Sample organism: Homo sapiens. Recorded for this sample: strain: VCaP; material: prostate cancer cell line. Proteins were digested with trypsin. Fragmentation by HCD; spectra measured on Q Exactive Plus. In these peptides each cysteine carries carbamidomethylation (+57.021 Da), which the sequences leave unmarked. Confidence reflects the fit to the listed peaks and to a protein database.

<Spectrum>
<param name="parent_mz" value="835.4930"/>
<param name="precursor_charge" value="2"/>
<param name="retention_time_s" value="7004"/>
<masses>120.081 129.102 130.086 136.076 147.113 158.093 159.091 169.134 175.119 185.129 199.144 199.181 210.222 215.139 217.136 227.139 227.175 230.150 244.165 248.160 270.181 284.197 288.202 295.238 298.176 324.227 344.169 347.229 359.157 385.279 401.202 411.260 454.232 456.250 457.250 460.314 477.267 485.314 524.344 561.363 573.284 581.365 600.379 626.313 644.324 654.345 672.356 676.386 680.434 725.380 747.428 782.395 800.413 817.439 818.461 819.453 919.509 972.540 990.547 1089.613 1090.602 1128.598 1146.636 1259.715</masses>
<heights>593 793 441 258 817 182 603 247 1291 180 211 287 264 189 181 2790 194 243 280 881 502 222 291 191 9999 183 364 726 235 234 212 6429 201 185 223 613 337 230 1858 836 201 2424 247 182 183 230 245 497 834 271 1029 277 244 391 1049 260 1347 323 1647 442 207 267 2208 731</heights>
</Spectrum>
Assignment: (+27.99)-VVALIGVATAADTLVTK (0.90)
Modified residues: formylation on the N-terminus; Chemical formula: C75H132N18O24; Intensity explained: 81%; Bond coverage: 15 of 16; Measured neutral mass: 1668.971 Da; Residues the ladder does not order: V1-V2
Peaks accounted for: 147.113 -> y1; 248.160 -> y2; 347.229 -> y3; 460.314 -> y4; 561.363 -> y5; 676.386 -> y6; 747.428 -> y7; 818.461 -> y8; 919.509 -> y9; 990.547 -> y10; 1089.613 -> y11; 1146.636 -> y12; 1259.715 -> y13; 227.139 -> b2; 298.176 -> b3; 411.260 -> b4; 524.344 -> b5; 581.365 -> b6; 680.434 -> b7; 129.102 -> y1-H2O; 130.086 -> y1-NH3; 230.150 -> y2-H2O; 972.540 -> y10-H2O; 199.144 -> a2; 270.181 -> a3; 185.129 -> int(AL); 199.181 -> int(LI-CO); 215.139 -> int(TL); 227.175 -> int(LI); 284.197 -> int(VAL); 359.157 -> int(TAAD); 401.202 -> int(ADTL)